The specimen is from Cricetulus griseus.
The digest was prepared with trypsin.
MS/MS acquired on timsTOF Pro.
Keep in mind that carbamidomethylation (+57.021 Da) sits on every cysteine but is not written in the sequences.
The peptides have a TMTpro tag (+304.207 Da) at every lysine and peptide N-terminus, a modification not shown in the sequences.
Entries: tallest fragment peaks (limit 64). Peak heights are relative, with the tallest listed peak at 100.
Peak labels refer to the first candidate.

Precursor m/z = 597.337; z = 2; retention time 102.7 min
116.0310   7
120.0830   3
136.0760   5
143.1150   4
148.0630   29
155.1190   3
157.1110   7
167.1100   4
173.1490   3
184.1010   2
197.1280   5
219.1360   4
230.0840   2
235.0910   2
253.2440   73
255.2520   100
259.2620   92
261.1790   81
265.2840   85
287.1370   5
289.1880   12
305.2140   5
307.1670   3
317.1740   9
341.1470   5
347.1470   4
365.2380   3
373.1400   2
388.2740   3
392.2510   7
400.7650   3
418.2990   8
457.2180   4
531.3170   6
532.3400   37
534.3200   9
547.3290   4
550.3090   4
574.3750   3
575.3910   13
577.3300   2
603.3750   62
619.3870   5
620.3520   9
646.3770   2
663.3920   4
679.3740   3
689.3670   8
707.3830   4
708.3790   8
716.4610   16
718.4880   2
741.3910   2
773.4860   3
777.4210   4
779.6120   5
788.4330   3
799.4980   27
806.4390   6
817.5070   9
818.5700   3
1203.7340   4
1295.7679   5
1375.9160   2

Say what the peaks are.
148.0630 = y1 | 235.0910 = y2 | 305.2140 = intact tag | 418.2990 = b1 | 532.3400 = b2 | 575.3910 = a3 | 603.3750 = b3 | 716.4610 = b4 | 799.4980 = b5-H2O | 817.5070 = b5

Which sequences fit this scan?
INALTAASE
Confidence in the match: almost certain, 99%
Other possibilities: nothing close

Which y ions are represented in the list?
y1 and y2.

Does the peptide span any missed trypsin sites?
There are none.